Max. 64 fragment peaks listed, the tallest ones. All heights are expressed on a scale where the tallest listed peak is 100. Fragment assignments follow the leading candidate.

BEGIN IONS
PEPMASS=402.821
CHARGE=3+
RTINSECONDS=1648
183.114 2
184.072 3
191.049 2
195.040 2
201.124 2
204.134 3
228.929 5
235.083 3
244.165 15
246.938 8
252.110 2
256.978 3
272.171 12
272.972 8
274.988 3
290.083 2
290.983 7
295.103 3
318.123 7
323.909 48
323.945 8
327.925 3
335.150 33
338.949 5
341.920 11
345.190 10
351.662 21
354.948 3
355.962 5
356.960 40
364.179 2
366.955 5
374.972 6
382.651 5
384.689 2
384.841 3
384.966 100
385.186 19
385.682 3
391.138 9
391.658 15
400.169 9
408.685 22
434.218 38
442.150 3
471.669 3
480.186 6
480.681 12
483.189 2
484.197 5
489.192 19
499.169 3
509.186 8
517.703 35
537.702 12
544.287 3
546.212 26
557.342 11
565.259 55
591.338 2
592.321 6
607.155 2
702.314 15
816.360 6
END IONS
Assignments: 318.123: y2-NH3, 335.150: y2, 351.662: y5(2+), 434.218: y3, 480.681: y7-NH3(2+), 489.192: y7(2+), 509.186: y8-NH3(2+), 517.703: y8(2+), 537.702: y9-NH3(2+), 546.212: y9(2+), 565.259: y4, 702.314: y5
Proposed peptides: {"DGGC(+57.02)N(+0.98)HMVC(+57.02)R": "very strong, 99%"}
Chemical formula: C44H71N17O17S3
Monoisotopic mass: 1205.4376 Da
Share of listed intensity explained: 37%
Protein match: E3 ubiquitin-protein ligase ARIH1 (ARIH1, Q9Y4X5)
Precursor neutral mass: 1205.441 Da

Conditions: Taxonomy: Homo sapiens. Proteolysis was carried out with trypsin. Peptide fragmentation: HCD.